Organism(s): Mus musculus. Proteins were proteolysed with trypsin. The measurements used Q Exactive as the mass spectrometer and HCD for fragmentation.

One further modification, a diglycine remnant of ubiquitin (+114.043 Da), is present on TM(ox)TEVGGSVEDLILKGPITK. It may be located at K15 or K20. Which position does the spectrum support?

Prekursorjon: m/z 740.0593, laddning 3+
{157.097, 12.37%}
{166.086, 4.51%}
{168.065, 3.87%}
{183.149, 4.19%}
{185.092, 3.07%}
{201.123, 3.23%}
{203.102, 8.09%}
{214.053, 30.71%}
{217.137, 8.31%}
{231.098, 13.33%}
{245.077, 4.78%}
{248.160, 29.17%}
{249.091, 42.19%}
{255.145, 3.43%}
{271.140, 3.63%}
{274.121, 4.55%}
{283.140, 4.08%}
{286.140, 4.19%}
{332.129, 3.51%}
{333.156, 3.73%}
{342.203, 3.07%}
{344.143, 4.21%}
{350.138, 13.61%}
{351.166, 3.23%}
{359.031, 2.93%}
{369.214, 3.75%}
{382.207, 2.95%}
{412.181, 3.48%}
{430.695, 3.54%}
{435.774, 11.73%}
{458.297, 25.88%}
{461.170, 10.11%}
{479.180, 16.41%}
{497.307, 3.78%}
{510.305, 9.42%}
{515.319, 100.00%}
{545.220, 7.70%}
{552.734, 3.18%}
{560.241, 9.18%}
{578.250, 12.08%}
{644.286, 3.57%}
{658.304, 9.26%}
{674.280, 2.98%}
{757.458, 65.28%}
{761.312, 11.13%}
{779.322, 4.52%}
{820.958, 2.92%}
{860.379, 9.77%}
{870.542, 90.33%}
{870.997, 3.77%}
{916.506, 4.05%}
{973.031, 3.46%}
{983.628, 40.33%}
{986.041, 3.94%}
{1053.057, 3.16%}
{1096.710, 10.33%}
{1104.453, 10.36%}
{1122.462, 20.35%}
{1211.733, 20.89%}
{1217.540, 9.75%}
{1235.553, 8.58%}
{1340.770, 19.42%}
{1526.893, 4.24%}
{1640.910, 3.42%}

K15 carries the modification: TM(ox)TEVGGSVEDLILK(gg)GPITK. Localization to K15 is in line with y_2 at 248.160, y_4 at 458.297 and y_5 at 515.319; localization to K20 is not.

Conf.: near certain, 99%
Peak assignments:
- y_2, 248.160
- y_4, 458.297
- y_5, 515.319
- y_6, 757.458
- y_7, 870.542
- y_7^2, 435.774
- y_8, 983.628
- y_9, 1096.710
- y_10, 1211.733
- y_11, 1340.770
- y_13, 1526.893
- y_15, 1640.910
- y_15^2, 820.958
- b_2, 249.091
- b_3, 350.138
- b_4, 479.180
- b_5, 578.250
- b_8, 779.322
- b_11, 1122.462
- b_12, 1235.553
- y_5-18, 497.307
- b_2-64, 185.092
- b_3-64, 286.140
- b_3-18, 332.129
- b_4-18, 461.170
- b_5-18, 560.241
- b_7-18, 674.280
- b_8-18, 761.312
- b_9-18, 860.379
- b_11-18, 1104.453
- b_12-18, 1217.540
- int VG, 157.097
- int TE-28, 203.102
- int TE, 231.098
- int ED, 245.077
- int DLI, 342.203
- int VED, 344.143
- int GPIT, 369.214
- int LK(gg)GP, 510.305